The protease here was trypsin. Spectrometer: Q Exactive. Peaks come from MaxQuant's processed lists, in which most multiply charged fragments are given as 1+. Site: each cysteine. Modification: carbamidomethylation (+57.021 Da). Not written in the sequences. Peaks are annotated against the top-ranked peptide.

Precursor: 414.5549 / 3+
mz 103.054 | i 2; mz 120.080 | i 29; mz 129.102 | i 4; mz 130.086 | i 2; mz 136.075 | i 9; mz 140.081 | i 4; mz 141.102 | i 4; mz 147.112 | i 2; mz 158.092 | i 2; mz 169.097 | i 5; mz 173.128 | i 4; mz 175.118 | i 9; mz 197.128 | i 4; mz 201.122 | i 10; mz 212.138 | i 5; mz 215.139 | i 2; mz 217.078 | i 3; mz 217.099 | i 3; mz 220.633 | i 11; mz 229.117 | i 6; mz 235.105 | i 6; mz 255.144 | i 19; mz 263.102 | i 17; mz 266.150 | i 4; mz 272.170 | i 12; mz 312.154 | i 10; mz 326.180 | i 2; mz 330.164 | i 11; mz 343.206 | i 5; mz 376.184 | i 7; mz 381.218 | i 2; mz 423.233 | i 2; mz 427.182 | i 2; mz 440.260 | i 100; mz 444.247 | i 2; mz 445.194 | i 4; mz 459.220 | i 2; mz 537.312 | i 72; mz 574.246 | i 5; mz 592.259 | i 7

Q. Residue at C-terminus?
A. The residue is arginine (R).

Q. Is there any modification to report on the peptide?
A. No modification to report.

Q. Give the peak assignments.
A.
mz,ion
175.118,y1
272.170,y2
343.206,y3
440.260,y4
220.633,y4²⁺
537.312,y5
263.102,b2
376.184,b3
592.259,b5
158.092,y1-NH3
255.144,y2-NH3
326.180,y3-NH3
423.233,y4-NH3
459.220,b4-H2O
574.246,b5-H2O
235.105,a2
141.102,internal PA-CO
169.097,internal PA
197.128,internal LT-H2O
201.122,internal DL-CO
215.139,internal LT
229.117,internal DL
266.150,internal PPA
312.154,internal DLT-H2O
330.164,internal DLT
445.194,internal DLTD
120.080,Imm-F

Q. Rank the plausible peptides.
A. FDLTDIPPAPR, 0.99

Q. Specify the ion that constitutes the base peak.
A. The peak at m/z 440.260 is y4: the last 4 residues (PAPR), charge 1+.

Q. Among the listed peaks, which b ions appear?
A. b2, b3 and b5.